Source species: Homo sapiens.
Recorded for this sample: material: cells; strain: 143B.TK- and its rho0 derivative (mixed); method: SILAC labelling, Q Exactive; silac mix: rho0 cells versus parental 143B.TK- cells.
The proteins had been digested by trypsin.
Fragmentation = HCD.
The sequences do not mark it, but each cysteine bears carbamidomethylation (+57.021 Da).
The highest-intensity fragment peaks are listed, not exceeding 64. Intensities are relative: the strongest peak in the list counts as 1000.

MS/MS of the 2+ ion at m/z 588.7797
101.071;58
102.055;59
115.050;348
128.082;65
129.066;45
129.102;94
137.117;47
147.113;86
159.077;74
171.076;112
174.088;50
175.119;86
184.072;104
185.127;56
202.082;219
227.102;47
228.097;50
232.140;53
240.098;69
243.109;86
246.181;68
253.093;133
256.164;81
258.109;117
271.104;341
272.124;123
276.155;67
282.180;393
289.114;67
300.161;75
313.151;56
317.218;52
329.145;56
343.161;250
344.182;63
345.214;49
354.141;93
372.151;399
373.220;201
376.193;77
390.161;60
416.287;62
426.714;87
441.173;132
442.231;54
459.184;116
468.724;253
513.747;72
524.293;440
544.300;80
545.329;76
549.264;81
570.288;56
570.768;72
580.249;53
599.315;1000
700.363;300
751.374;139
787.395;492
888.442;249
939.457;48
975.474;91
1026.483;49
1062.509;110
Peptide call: (carb)-ASSTSTPEPTR, 99%
Modifications: carbamylation on the N-terminus
Monoisotopic mass: 1175.5418 Da
Mass error: +2.5 ppm
Backbone bonds with an ion: 8 of 10
Measured neutral mass: 1175.545 Da
Fragment ions:
y1	175.119
y3	373.220
y5	599.315
y5^2	300.161
y6	700.363
y7	787.395
y8	888.442
y9	975.474
y10	1062.509
b1	115.050
b2	202.082
b3	289.114
b4	390.161
b2-18	184.072
b3-18	271.104
b4-18	372.151
b5-18	459.184
a2	174.088
internal PE	227.102
immonium E	102.055